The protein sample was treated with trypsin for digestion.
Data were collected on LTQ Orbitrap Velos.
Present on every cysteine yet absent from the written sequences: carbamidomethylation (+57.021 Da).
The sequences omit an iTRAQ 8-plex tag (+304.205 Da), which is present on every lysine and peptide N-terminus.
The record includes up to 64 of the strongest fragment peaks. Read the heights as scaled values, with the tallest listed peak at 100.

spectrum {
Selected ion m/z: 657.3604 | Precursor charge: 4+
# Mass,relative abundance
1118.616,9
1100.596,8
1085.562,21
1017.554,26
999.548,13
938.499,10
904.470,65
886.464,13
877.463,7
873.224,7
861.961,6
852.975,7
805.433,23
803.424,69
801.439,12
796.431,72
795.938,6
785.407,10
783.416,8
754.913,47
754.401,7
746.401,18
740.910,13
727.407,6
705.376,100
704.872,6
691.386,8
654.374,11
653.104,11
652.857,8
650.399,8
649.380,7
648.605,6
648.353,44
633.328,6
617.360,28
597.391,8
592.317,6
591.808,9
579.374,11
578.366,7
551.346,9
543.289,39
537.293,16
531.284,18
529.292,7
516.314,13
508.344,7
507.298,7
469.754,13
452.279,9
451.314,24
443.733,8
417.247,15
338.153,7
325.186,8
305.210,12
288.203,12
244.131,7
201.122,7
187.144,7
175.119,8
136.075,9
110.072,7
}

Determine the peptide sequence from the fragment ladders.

The precursor has m/z 657.3604 and charge 4+, which gives a neutral mass of 2625.412 Da.

y ions: C-terminus first, starting mass water plus a proton (19.018):
y1 175.119: +156.101 = R
y2 288.203: +113.084 = L/I
y3 417.247: +129.044 = E
y4 516.314: +99.067 = V
y5 617.360: +101.046 = T
y6 746.401: +129.041 = E
y7 803.424: +57.023 = G
y8 904.470: +101.046 = T
y9 1017.554: +113.084 = L/I
y10 1118.616: +101.062 = T
What is left from the last y ion to MH+: 1507.80 = an open gap

b ladder, read from the N-terminal end, beginning with a proton (1.007):
b1 452.279: +451.272 = F with the terminal +304.21
b2 551.346: +99.067 = V
b4 801.439: +250.093 = tentatively S + Y, order unknown
b5 938.499: +137.060 = H
b6 1085.562: +147.063 = F

Given the precursor mass, the b ion at 1085.562 and the y ion at 1118.616 break bonds that are 423.25 apart: an open gap

Together the steps give FV[gap 250.093]HF[gap 423.25]TLTGETVELR, with each open stretch written as its mass. Each L may be isoleucine.

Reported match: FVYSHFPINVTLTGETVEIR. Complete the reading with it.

250.093 = YS (calculated 250.095)
423.25 = PINV (calculated 423.248)
Peptide mass: 2625.411 Da (calculated).

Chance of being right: 99%
Ion assignments: {"y1": 175.12, "y2": 288.20, "y3": 417.25, "y4": 516.31, "y5": 617.36, "y6": 746.40, "y7": 803.42, "y8": 904.47, "y9": 1017.55, "y10": 1118.62, "b1": 452.28, "b2": 551.35, "b4": 801.44, "b5": 938.50, "b5(2+)": 469.75, "b6": 1085.56, "b6(2+)": 543.29, "b7(2+)": 591.81, "b8(2+)": 648.35, "b9(2+)": 705.38, "b10(2+)": 754.91, "b11(2+)": 805.43, "y7-H2O": 785.41, "y8-H2O": 886.46, "y8-H2O(2+)": 443.73, "y9-H2O": 999.55, "y10-H2O": 1100.60, "b11-H2O(2+)": 796.43, "b12-H2O(2+)": 852.98, "precursor-H2O(4+)": 652.86, "precursor-NH3(4+)": 653.10, "internal-VT": 201.12, "internal-PIN": 325.19, "H immonium": 110.07, "Y immonium": 136.08, "whole tag": 305.21}